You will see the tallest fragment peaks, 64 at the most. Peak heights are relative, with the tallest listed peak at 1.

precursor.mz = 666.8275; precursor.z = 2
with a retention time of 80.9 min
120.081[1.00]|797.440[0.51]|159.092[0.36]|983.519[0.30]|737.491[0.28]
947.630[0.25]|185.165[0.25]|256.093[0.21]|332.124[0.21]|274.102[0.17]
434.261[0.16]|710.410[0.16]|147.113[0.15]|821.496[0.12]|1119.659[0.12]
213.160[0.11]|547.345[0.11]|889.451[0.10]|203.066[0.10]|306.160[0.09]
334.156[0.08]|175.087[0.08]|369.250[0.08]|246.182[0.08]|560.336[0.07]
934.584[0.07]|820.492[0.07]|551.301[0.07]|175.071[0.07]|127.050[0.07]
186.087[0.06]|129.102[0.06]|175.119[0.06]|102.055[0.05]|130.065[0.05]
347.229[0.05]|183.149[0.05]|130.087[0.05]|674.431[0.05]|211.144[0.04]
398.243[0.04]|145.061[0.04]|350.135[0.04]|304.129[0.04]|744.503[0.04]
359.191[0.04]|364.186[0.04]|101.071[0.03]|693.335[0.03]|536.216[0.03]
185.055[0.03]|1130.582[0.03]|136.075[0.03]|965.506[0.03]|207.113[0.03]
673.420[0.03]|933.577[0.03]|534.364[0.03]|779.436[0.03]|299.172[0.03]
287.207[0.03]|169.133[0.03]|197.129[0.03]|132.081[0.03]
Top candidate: DSFWSYLSTVK (firm)
Modified residues: none
Chemical formula: C63H89N13O19
Theoretical neutral mass: 1331.6398 Da
Precursor error: +0.5 ppm
Backbone bonds with an ion: 9 of 10
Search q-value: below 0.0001
Measured neutral mass: 1331.640 Da
Identified fragments: 147.11 -> y1+, 246.18 -> y2+, 347.23 -> y3+, 434.26 -> y4+, 547.35 -> y5+, 710.41 -> y6+, 797.44 -> y7+, 983.52 -> y8+, 1130.58 -> y9+, 203.07 -> b2+, 350.14 -> b3+, 536.22 -> b4+, 129.10 -> y1-H2O+, 130.09 -> y1-NH3+, 779.44 -> y7-H2O+, 965.51 -> y8-H2O+, 185.06 -> b2-H2O+, 332.12 -> b3-H2O+, 175.07 -> a2+, 306.16 -> internal-FW-CO, 334.16 -> internal-FW, 364.19 -> internal-SYL, 120.08 -> F immonium, 136.08 -> Y immonium, 159.09 -> W immonium
Probable co-eluting peptide: LVGQIFLGGSIVK (2+, m/z 665.91): 213.16 -> b2+, 398.24 -> b4+, 560.34 -> y6+, 673.42 -> y7+, 820.49 -> y8+, 933.58 -> y9+

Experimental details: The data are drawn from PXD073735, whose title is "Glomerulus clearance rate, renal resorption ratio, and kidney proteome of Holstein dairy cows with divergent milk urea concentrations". The sample comes from Bos taurus. Recorded for this sample: strain: German Holstein; material: kidney cortex and medulla; medium: total mixed ration, 15% crude protein. Cleavage enzyme: trypsin. Recorded on Q Exactive HF.